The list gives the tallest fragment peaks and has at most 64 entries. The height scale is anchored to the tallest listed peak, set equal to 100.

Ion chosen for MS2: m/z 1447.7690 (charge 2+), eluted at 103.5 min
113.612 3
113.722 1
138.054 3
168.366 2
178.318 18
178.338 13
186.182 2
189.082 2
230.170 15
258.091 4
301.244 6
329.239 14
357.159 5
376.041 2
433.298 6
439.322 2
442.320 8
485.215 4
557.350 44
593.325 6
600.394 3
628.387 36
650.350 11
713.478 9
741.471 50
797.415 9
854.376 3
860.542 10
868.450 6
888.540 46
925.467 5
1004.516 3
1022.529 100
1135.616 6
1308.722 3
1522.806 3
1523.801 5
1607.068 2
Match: [TMT6plex]-VLDALFPC[Carbamidomethyl]VQGGTTAIPGAFGC[Carbamidomethyl]GK[TMT6plex]
Confidence in the match: very high
Other candidates: none found
Error: -0.1 ppm | Matched intensity: 88% | Bonds covered: 15 of 23 | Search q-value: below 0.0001 | Protein's organism: Homo sapiens | Order taken from the database: P7-Q10, G11-A15, G23-K24
Annotated peaks: 230.170 = cleaved tag | 258.091 = internal PC[Carbamidomethyl] | 301.244 = a1 | 329.239 = b1 | 357.159 = internal PC[Carbamidomethyl]V | 433.298 = y2 | 442.320 = b2 | 485.215 = internal PC[Carbamidomethyl]VQ | 557.350 = b3 | 593.325 = y3 | 600.394 = a4 | 628.387 = b4 | 650.350 = y4 | 713.478 = a5 | 741.471 = b5 | 797.415 = y5 | 860.542 = a6 | 868.450 = y6 | 888.540 = b6 | 925.467 = y7 | 1022.529 = y8 | 1135.616 = y9 | 1522.806 = y14 | 1523.801 = y14 iso1

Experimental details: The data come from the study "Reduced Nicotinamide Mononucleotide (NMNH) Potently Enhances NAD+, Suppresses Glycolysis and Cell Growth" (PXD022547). The origin of the sample is Homo sapiens. The sample: material: cultured cells. Proteolytic enzyme: trypsin. Setup: Orbitrap Fusion Lumos, HCD.